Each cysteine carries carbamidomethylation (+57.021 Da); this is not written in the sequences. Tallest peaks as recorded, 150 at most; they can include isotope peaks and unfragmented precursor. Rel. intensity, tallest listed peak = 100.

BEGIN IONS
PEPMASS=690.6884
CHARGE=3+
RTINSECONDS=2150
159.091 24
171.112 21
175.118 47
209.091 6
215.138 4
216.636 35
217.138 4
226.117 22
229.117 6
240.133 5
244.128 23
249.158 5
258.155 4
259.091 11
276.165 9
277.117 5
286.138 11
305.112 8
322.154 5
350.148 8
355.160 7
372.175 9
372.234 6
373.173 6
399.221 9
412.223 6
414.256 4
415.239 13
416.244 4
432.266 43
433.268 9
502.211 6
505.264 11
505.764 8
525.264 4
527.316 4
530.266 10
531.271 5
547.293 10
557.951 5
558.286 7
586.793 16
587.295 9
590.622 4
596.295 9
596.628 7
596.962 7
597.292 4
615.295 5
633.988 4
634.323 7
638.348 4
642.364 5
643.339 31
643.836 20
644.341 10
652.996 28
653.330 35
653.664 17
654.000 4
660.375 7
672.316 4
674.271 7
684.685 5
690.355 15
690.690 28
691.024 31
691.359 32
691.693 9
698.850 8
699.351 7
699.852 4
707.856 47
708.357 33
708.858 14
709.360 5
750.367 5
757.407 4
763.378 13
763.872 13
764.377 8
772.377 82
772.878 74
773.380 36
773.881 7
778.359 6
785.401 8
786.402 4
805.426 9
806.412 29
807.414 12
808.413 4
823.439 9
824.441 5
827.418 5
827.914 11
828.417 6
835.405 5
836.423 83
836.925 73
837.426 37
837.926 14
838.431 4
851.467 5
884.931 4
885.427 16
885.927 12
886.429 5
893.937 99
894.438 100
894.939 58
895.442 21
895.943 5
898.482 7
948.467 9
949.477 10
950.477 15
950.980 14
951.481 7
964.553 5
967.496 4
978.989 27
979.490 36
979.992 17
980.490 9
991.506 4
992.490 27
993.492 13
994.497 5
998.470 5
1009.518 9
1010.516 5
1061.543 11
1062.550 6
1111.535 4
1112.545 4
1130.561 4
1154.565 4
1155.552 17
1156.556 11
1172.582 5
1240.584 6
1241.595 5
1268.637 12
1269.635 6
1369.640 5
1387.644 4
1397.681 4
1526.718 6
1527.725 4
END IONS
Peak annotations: 175.118 = y1, 432.266 = y3, 216.636 = y3(2+), 547.293 = y4, 660.375 = y5, 823.439 = y6, 412.223 = y6(2+), 1009.518 = y7, 505.264 = y7(2+), 1172.582 = y8, 586.793 = y8(2+), 643.339 = y9(2+), 707.856 = y10(2+), 772.377 = y11(2+), 836.423 = y12(2+), 893.937 = y13(2+), 596.295 = y13(3+), 950.477 = y14(2+), 633.988 = y14(3+), 978.989 = y15(2+), 652.996 = y15(3+), 171.112 = b2, 399.221 = b4, 527.316 = b5, 785.401 = b7, 898.482 = b8, 1061.543 = b9, 948.467 = b15(2+), 414.256 = y3-H2O, 415.239 = y3-NH3, 530.266 = y4-NH3, 642.364 = y5-H2O, 805.426 = y6-H2O, 806.412 = y6-NH3, 991.506 = y7-H2O, 992.490 = y7-NH3, 1154.565 = y8-H2O, 1155.552 = y8-NH3, 1268.637 = y9-NH3, 634.323 = y9-H2O(2+), 1397.681 = y10-NH3, 698.850 = y10-H2O(2+), 1526.718 = y11-NH3, 763.378 = y11-H2O(2+), 827.418 = y12-H2O(2+), 827.914 = y12-NH3(2+), 884.931 = y13-H2O(2+), 885.427 = y13-NH3(2+), 638.348 = b6-H2O, 757.407 = a7, 684.685 = precursor-H2O(3+), 690.690 = precursor(3+), 229.117 = internal ID, 244.128 = internal DK, 258.155 = internal TR, 259.091 = internal EE, 286.138 = internal GID, 322.154 = internal YW-CO, 350.148 = internal YW, 355.160 = internal DKE-H2O, 372.175 = internal EEL, 373.173 = internal DKE, 502.211 = internal DKEE, 159.091 = immonium W, 217.138 = y3(2+) M+1, 416.244 = y3-NH3 M+1, 433.268 = y3 M+1, 505.764 = y7(2+) M+1, 531.271 = y4-NH3 M+1, 587.295 = y8(2+) M+1, 596.628 = y13(3+) M+1, 596.962 = y13(3+) M+2, 597.292 = y13(3+) M+3, 643.836 = y9(2+) M+1, 644.341 = y9(2+) M+2, 653.330 = y15(3+) M+1, 653.664 = y15(3+) M+2, 654.000 = y15(3+) M+3, 691.024 = precursor(3+) M+1, 691.359 = precursor(3+) M+2, 691.693 = precursor(3+) M+3, 699.351 = y10-H2O(2+) M+1, 699.852 = y10-H2O(2+) M+2, 708.357 = y10(2+) M+1, 708.858 = y10(2+) M+2, 709.360 = y10(2+) M+3, 772.878 = y11(2+) M+1, 773.380 = y11(2+) M+2, 773.881 = y11(2+) M+3, 786.402 = b7 M+1, 807.414 = y6-NH3 M+1, 808.413 = y6-NH3 M+2, 824.441 = y6 M+1, 828.417 = y12-NH3(2+) M+1, 836.925 = y12(2+) M+1, 837.426 = y12(2+) M+2, 837.926 = y12(2+) M+3, 885.927 = y13-NH3(2+) M+1, 886.429 = y13-NH3(2+) M+2, 894.438 = y13(2+) M+1, 894.939 = y13(2+) M+2, 895.442 = y13(2+) M+3, 950.980 = y14(2+) M+1, 951.481 = y14(2+) M+2, 979.490 = y15(2+) M+1, 979.992 = y15(2+) M+2, 980.490 = y15(2+) M+3, 993.492 = y7-NH3 M+1, 994.497 = y7-NH3 M+2, 1010.516 = y7 M+1, 1062.550 = b9 M+1, 1156.556 = y8-NH3 M+1, 1269.635 = y9-NH3 M+1, 1527.725 = y11-NH3 M+1
First choice: LGIDKEELYWYLDTRR
Chance of being right: 99%
PTMs: none; Formula: C95H144N24O28; Precursor mass error: -7.2 ppm; Explained intensity: 89%; Cleavages seen: 14 of 15; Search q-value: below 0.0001; Source protein: Asparagine--tRNA ligase (asnC, A5FME6); Location: 425-440; Measured neutral mass: 2069.043 Da; Order taken from the database: T14-R15

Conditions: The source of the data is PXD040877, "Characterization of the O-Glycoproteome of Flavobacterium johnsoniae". The sample was sourced from Flavobacterium johnsoniae UW101. Experimental condition: strain: UW101; material: soluble fraction; extract: SDS-PAGE gel bands, trypsin digest. Protein cleavage by trypsin. What were the spectra measured on? Orbitrap Fusion Lumos.